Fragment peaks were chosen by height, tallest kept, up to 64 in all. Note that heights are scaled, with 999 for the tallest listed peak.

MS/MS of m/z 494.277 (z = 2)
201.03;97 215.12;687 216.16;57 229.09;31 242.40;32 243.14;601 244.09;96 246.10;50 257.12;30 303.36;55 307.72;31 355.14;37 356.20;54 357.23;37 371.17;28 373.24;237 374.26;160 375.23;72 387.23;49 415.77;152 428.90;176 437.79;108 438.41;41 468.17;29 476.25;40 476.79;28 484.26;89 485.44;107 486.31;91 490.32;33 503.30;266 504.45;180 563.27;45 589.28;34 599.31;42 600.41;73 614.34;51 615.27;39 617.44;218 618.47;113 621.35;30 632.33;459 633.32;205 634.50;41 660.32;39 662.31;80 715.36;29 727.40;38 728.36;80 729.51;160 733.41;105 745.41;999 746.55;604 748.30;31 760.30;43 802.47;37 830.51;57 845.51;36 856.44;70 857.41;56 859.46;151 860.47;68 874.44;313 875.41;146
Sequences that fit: {"LELEEARK": 0.50, "IELEEARK": 0.50}
These differ only by I and L, which have the same mass.
What each peak is for the first candidate: [(215.12, "a2"), (243.14, "b2"), (303.36, "y2"), (373.24, "y6++"), (374.26, "y3"), (428.90, "y7-H2O++"), (437.79, "y7++"), (485.44, "parent-H2O++"), (503.30, "y4"), (632.33, "y5"), (633.32, "y5 13C"), (727.40, "y6-H2O"), (728.36, "y6-NH3"), (745.41, "y6"), (746.55, "y6 13C"), (856.44, "y7-H2O"), (874.44, "y7"), (875.41, "y7 13C")]

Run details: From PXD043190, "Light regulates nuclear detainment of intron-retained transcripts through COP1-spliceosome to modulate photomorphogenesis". organism=Arabidopsis thaliana. Experimental condition: genotype: DCS5 overexpression (YFP tag); treatment: immunoprecipitation bait DCS5 (YFP tag). Proteolysis was carried out with trypsin. Peptides were fragmented with HCD and the spectra were recorded on Orbitrap Fusion. Fragment m/z values are accurate only to about 0.5.